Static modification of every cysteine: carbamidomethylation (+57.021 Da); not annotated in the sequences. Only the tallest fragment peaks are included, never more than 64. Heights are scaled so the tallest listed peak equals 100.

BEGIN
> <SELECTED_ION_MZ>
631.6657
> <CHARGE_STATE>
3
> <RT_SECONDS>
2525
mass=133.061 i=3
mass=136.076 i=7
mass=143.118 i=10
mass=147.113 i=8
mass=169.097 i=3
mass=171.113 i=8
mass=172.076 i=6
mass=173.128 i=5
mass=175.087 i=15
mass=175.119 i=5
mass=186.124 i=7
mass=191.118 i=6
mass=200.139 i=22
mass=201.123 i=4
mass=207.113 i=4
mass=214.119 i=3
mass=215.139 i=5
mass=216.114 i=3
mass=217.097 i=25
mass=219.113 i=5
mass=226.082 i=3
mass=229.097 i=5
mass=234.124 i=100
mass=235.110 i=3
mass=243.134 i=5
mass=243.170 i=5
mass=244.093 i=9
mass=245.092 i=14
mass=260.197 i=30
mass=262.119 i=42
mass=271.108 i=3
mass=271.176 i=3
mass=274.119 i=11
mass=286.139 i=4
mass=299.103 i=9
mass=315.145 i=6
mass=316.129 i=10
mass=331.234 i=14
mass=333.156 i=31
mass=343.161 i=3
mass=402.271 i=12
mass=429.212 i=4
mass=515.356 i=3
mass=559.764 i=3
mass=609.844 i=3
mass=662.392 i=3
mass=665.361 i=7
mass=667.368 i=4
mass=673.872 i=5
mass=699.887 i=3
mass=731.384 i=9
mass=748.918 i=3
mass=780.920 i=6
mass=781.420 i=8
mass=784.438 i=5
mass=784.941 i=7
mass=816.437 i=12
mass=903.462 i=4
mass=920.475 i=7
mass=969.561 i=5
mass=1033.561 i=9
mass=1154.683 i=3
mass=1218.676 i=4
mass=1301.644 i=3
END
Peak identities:
a2	234.124
b2	262.119
b3	333.156
y2	260.197
internal-AK	200.139
b2-NH3	245.092
y3	331.234
y4	402.271
y15 2+	816.437
internal-AV-CO	143.118
b3-NH3	316.129
internal-DQ	244.093
y13 2+	731.384
y9	1033.561
internal-AV	171.113
y14 2+ 13C	781.420
y12-NH3 2+	665.361
internal-GK	186.124
y15-CH4SO 2+ 13C	784.941
y8	920.475
internal-FA-CO	191.118
y14 2+	780.920
b3-H2O	315.145
internal-LE-CO	215.139
y15-CH4SO 2+	784.438
internal-FA	219.113
y9-CH4SO	969.561
internal-LE	243.134
y12 2+	673.872
y2-NH3	243.170
y11	1218.676
internal-AVD	286.139
internal-DQGK	429.212
internal-AAK	271.176
y5	515.356
y14-CH4SO 2+	748.918
y11-CH4SO	1154.683
y11 2+	609.844
y6	662.392
internal-VDQ	343.161
Best candidate: NFAVDQGKLEEM[+15.9949]IAAKL (99%)
Calculated monoisotopic mass: 1891.9713 Da; Precursor mass error: +2.1 ppm; Backbone bonds with an ion: 12 of 16; Species: Aliivibrio salmonicida; Stretches of unproven order: N1-F2, G7-K8, K16-L17

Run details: Biological source: Aliivibrio salmonicida LFI1238. The sample: strain: LFI1238; medium: minimal medium with 1% beta-chitin as sole carbon source; time: mid-exponential phase. Digestion of the proteins employed trypsin. The spectra come from Q Exactive, and fragmentation was by HCD.